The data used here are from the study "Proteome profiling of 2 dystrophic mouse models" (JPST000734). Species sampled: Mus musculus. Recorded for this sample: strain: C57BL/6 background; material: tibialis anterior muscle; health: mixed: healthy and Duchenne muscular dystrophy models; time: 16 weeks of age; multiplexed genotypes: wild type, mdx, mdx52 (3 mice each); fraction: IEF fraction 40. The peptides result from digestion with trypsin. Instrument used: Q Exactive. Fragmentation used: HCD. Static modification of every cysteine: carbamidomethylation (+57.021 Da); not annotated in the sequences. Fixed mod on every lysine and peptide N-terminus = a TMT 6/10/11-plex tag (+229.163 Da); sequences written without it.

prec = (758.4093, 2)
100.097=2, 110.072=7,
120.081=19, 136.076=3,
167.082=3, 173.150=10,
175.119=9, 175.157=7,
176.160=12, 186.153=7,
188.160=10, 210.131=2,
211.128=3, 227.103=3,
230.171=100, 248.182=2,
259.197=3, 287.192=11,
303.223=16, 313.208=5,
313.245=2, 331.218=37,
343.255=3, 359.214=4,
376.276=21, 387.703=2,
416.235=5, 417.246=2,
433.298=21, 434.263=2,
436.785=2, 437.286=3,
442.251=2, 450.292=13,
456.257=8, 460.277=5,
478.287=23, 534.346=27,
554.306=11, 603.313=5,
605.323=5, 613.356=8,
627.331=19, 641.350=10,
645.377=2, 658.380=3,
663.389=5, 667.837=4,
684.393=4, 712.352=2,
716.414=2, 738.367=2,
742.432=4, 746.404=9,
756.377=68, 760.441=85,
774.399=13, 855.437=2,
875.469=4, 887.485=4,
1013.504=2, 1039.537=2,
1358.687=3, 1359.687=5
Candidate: TFYDPETGK
Posterior probability: 0.99
Alternatives: nothing close
Formula: C64[13C]8H108N12[15N]2O21 | Error: +1.2 ppm | Bond coverage: 8 of 8 | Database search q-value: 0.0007 | Source protein: Cardiac-enriched FHL2-interacting protein (CEFIP, D3Z1D3) | Neutral mass: 1514.804 Da | Order not shown by the fragments: none
Peak assignments:
m/z 120.081: immonium F
m/z 136.076: immonium Y
m/z 227.103: internal PE
m/z 230.171: tag ion
m/z 303.223: a1+
m/z 331.218: b1+
m/z 376.276: y1+
m/z 433.298: y2+
m/z 450.292: a2+
m/z 460.277: b2-H2O+
m/z 478.287: b2+
m/z 534.346: y3+
m/z 613.356: a3+
m/z 641.350: b3+
m/z 645.377: y4-H2O+
m/z 663.389: y4+
m/z 738.367: b4-H2O+
m/z 742.432: y5-H2O+
m/z 756.377: b4+
m/z 760.441: y5+
m/z 875.469: y6+